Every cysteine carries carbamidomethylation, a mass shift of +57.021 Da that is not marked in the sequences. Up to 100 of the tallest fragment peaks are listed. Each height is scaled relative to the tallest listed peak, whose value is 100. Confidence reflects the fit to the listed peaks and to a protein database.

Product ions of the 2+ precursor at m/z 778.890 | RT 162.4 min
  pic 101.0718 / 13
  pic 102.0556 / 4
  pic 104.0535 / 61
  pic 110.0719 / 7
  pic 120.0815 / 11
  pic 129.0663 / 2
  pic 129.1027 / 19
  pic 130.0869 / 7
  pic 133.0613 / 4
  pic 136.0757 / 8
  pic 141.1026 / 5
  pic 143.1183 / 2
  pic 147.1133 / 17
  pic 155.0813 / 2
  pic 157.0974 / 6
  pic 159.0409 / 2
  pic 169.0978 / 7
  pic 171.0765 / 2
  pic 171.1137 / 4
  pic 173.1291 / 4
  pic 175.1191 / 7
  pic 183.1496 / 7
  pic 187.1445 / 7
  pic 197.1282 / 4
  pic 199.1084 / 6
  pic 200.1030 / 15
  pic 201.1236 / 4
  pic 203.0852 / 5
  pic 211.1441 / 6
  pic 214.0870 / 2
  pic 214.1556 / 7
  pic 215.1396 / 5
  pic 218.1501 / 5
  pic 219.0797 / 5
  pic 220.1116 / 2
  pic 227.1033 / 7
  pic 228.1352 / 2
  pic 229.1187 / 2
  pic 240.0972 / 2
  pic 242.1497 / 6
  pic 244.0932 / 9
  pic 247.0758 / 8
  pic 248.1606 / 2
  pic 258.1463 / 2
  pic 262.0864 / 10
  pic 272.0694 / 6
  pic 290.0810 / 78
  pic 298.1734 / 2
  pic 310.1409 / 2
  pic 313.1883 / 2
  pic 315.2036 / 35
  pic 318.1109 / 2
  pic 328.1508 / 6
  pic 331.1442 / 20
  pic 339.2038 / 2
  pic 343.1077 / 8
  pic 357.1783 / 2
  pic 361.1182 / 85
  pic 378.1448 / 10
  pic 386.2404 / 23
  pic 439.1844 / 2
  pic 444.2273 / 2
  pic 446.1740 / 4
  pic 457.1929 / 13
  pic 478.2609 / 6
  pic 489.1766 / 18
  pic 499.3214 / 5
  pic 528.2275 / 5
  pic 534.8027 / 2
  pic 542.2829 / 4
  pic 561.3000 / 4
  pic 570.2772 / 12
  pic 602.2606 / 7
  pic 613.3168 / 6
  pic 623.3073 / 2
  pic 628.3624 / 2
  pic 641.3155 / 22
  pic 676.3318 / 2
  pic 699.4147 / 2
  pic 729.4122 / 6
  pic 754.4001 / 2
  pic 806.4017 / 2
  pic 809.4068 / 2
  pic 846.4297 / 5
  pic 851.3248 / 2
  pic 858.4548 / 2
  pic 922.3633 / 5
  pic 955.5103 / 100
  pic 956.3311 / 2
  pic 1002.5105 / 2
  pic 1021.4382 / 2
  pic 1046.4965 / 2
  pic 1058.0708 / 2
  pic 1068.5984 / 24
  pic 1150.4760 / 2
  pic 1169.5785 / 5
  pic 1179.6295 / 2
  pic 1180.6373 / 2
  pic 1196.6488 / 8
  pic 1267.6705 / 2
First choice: [Carbamyl]-DMAQLPETEIAPAK, 99%
Modifications: carbamylation on the N-terminus
Calculated mass: 1555.7552 Da
Intensity explained: 79%
Cleavages seen: 13 of 13
Organism: Homo sapiens
Precursor neutral mass: 1555.765 Da
Order taken from the database: none
Peaks accounted for: 955.5103 y9, 361.1182 b3, 290.0810 b2, 104.0535 imm(M), 315.2036 y3, 1068.5984 y10, 386.2404 y4, 641.3155 internal-PETEIA, 331.1442 internal-MAQ, 129.1027 y1-H2O, 489.1766 b4, 147.1133 y1, 200.1030 internal-AQ, 101.0718 imm(Q), 457.1929 internal-PETE, 570.2772 internal-PETEI, 262.0864 a2, 343.1077 b3-H2O, 1196.6488 y11, 214.1556 internal-QL-CO, 169.0978 internal-AP, 227.1033 internal-PE, 183.1496 internal-LP-CO, 130.0869 y1-NH3, 602.2606 b5, 211.1441 internal-LP, 272.0694 b2-H2O, 478.2609 y9^2+, 328.1508 internal-PET, 729.4122 y7, 199.1084 internal-PE-CO, 242.1497 internal-QL, 218.1501 y2, 203.0852 internal-MA, 141.1026 internal-AP-CO, 499.3214 y5, 102.0556 imm(E), 201.1236 y2-NH3, 159.0409 b1, 534.8027 y10^2+, 339.2038 internal-QLP, 1180.6373 y11-NH3 M+1, 310.1409 internal-PET-H2O, 628.3624 y6, 858.4548 y8, 313.1883 internal-AQL, 444.2273 internal-MAQL, 1179.6295 y11-NH3, 298.1734 y3-NH3, 1267.6705 y12

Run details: The sample comes from Homo sapiens. Sample conditions: material: cell line; strain: IGROV1. Proteins were subjected to digestion with trypsin. Frag. method: HCD.